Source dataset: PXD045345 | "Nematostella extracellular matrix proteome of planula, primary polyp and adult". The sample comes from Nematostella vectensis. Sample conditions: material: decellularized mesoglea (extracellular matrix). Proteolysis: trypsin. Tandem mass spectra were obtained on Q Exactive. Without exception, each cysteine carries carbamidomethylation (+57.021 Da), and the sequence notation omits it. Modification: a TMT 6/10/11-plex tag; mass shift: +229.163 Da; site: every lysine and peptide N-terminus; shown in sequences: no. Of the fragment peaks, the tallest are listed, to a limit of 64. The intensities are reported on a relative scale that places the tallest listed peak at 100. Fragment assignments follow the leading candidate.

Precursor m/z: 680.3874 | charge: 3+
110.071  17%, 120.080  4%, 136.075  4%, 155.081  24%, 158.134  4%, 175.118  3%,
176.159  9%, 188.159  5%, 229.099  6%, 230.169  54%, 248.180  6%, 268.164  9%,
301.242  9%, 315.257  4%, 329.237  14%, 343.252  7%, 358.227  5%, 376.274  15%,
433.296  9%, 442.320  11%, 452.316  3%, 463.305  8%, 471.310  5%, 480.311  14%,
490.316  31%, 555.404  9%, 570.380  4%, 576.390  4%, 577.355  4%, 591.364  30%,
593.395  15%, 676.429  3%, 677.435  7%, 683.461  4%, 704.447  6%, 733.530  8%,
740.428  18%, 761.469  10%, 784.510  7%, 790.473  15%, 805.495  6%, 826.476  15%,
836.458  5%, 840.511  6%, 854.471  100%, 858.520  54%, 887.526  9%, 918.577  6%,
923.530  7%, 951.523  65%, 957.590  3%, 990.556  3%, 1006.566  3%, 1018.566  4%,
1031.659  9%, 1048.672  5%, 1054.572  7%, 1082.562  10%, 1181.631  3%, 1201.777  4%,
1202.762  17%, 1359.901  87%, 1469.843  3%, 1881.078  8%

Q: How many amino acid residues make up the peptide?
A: 15 residues long.

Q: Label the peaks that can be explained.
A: y1 +K (376.274), y2 +G (433.296), y3 +G (490.316), y4 +T (591.364), y5 +L (704.447), y6 +G (761.469), y7 +P (858.520), y8 +V (957.590), b1 +I (343.252), b2 +H (480.311), b3 +L (593.395), b4 +M[Oxidation] (740.428), b5 +N (854.471), b6 +P (951.523), b7 +M (1082.562), b8 +V (1181.631), y7-H2O (840.511), b4-CH4SO (676.429), b5-CH4SO (790.473), b5-H2O (836.458), b6-CH4SO (887.526), b7-CH4SO (1018.566), a1 (315.257), a2 (452.316), a5 (826.476), a6 (923.530), a7 (1054.572), PG internal (155.081), PM internal (229.099), PGL internal (268.164), imm. H (110.071), tag ion (230.169)

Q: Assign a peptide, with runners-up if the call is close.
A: IHLM[Oxidation]NPMVPGLTGGK
Probability correct: 99%
Other candidates: none

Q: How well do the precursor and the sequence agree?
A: Since the calculated m/z is 680.3897, the error works out to -3.4 ppm.

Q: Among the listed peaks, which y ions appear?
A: y1, y2, y3, y4, y5, y6, y7 and y8.

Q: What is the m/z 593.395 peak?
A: You are looking at b3 at m/z 593.395, which corresponds to the first 3 residues (IHL), charge 1+.